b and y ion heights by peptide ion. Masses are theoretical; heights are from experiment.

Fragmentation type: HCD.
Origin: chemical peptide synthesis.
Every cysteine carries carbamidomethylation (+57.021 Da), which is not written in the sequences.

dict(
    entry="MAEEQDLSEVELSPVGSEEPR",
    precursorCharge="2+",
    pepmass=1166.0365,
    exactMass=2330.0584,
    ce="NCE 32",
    mz=[175.119, 203.085, 272.172, 332.127, 401.214, 461.170, 530.257, 589.229, 617.289, 674.310, 704.256, 773.379, 817.340, 870.432, 904.372, 957.464, 1033.414, 1070.548, 1132.483, 1199.590, 1261.525, 1298.659, 1427.701, 1514.733, 1627.817, 1742.844, 1870.903, 1999.945],
    RelativeIntensity=[6, 15, 57, 18, 10, 15, 6, 8, 10, 34, 19, 4, 7, 100, 7, 77, 7, 43, 4, 69, 3, 54, 36, 58, 19, 15, 3, 2],
    label=["y1+", "b2+", "y2+", "b3+", "y3+", "b4+", "y4+", "b5+", "y5+", "y6+", "b6+", "y7+", "b7+", "y8+", "b8+", "y9+", "b9+", "y10+", "b10+", "y11+", "b11+", "y12+", "y13+", "y14+", "y15+", "y16+", "y17+", "y18+"]
)

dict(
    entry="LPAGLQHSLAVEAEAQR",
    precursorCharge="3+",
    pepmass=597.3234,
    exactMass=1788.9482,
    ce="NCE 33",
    mz=[175.119, 211.144, 252.132, 282.181, 287.651, 303.178, 339.203, 352.172, 359.206, 374.215, 401.706, 402.722, 452.287, 459.264, 493.767, 494.782, 503.257, 537.283, 544.317, 574.294, 580.345, 605.812, 608.838, 644.356, 669.842, 703.337, 708.878, 717.404, 726.384, 744.396, 754.894, 790.413, 802.405, 804.436, 808.426, 838.939, 873.442, 917.520, 986.527, 988.557, 1073.559, 1087.626, 1210.617, 1216.668, 1338.676],
    RelativeIntensity=[17, 23, 1, 5, 2, 9, 8, 1, 10, 35, 3, 59, 1, 14, 1, 27, 33, 1, 3, 81, 6, 17, 4, 1, 3, 100, 2, 5, 2, 1, 25, 58, 55, 13, 1, 42, 62, 4, 23, 12, 26, 2, 10, 1, 2],
    label=["y1+", "b2+", "y4++", "b3+", "y5++", "y2+", "b4+", "y6++", "b7++", "y3+", "y7++", "b8++", "b5+", "b9++", "y9++", "b10++", "y4+", "y10++", "b11++", "y5+", "b6+", "y11++", "b12++", "b13++", "y12++", "y6+", "b14++", "b7+", "y13++", "b15++", "y14++", "y15++", "y7+", "b8+", "b16++", "y16++", "y8+", "b9+", "y9+", "b10+", "y10+", "b11+", "y11+", "b12+", "y12+"]
)

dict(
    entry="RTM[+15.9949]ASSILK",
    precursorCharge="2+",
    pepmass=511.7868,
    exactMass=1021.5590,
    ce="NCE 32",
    mz=[147.113, 238.618, 260.197, 282.134, 325.650, 373.281, 382.192, 405.191, 438.734, 460.313, 476.229, 547.345, 563.261, 618.382, 650.293, 763.377, 765.417, 866.465, 876.461],
    RelativeIntensity=[76, 1, 48, 2, 2, 2, 1, 1, 1, 2, 4, 1, 5, 2, 45, 100, 1, 2, 47],
    label=["y1+", "b4++", "y2+", "b5++", "b6++", "y3+", "b7++", "b3+", "b8++", "y4+", "b4+", "y5+", "b5+", "y6+", "b6+", "b7+", "y7+", "y8+", "b8+"]
)

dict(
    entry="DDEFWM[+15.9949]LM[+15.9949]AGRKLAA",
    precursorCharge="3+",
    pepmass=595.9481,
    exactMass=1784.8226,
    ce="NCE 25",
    mz=[161.092, 231.061, 274.176, 308.200, 343.719, 360.104, 402.271, 417.237, 473.779, 507.172, 547.296, 615.394, 640.336, 686.431, 693.251, 713.870, 778.392, 833.466, 835.905, 840.287, 946.550, 1093.586],
    RelativeIntensity=[2, 36, 1, 1, 2, 37, 1, 5, 12, 7, 33, 1, 100, 2, 1, 71, 33, 1, 3, 1, 2, 1],
    label=["y2+", "b2+", "y3+", "y6++", "y7++", "b3+", "y4+", "y8++", "y9++", "b4+", "y10++", "y6+", "y11++", "y7+", "b5+", "y12++", "y13++", "y8+", "y14++", "b6+", "y9+", "y10+"]
)

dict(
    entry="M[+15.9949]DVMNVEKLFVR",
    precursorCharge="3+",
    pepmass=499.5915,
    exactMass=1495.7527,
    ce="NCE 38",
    mz=[175.119, 263.070, 274.187, 331.721, 362.138, 396.242, 421.256, 445.777, 493.179, 502.798, 534.340, 568.318, 607.221, 617.852, 662.435, 675.366, 706.290, 791.477, 890.546, 1004.589, 1135.629],
    RelativeIntensity=[45, 12, 18, 8, 19, 3, 81, 7, 1, 14, 100, 18, 3, 2, 71, 3, 1, 72, 24, 27, 4],
    label=["y1+", "b2+", "y2+", "y5++", "b3+", "y6++", "y3+", "y7++", "b4+", "y8++", "y4+", "y9++", "b5+", "y10++", "y5+", "y11++", "b6+", "y6+", "y7+", "y8+", "y9+"]
)